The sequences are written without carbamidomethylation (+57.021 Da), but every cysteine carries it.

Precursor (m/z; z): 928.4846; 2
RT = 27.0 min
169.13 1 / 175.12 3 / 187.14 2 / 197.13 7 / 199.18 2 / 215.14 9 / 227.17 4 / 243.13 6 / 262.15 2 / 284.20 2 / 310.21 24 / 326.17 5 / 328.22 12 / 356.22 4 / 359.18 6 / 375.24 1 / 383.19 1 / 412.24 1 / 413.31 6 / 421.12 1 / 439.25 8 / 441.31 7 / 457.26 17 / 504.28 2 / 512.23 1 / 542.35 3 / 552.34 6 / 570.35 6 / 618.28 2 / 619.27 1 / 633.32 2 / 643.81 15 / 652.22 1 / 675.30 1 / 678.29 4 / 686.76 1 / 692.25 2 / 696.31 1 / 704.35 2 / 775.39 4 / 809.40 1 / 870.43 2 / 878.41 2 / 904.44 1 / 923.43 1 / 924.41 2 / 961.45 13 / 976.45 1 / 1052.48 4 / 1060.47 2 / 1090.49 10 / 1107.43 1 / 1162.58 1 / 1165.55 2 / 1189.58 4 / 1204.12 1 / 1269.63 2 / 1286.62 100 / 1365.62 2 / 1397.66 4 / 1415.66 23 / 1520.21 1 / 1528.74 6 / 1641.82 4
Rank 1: ITLLEPVEGEAAEELSR
How sure: very strong
Also possible: nothing close
Mass error: -1.5 ppm
Intensity explained: 87%
Organism: Homo sapiens
Neutral mass: 1854.955 Da
Labelled peaks: 175.12 (y1); 262.15 (y2); 375.24 (y3); 504.28 (y4); 633.32 (y5); 704.35 (y6); 775.39 (y7); 904.44 (y8); 961.45 (y9); 1090.49 (y10); 1189.58 (y11); 1286.62 (y12); 643.81 (y12²⁺); 1415.66 (y13); 1528.74 (y14); 1641.82 (y15); 215.14 (b2); 328.22 (b3); 441.31 (b4); 570.35 (b5); 1397.66 (y13-H2O); 197.13 (b2-H2O); 310.21 (b3-H2O); 552.34 (b5-H2O); 187.14 (a2); 413.31 (a4); 542.35 (a5); 199.18 (internal-LL-CO); 227.17 (internal-LL); 243.13 (internal-LE); 326.17 (internal-EPV); 356.22 (internal-LLE); 383.19 (internal-PVEG); 439.25 (internal-LEPV); 457.26 (internal-TLLE); 512.23 (internal-PVEGE)

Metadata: The sample is from Homo sapiens. The fragments were produced by HCD.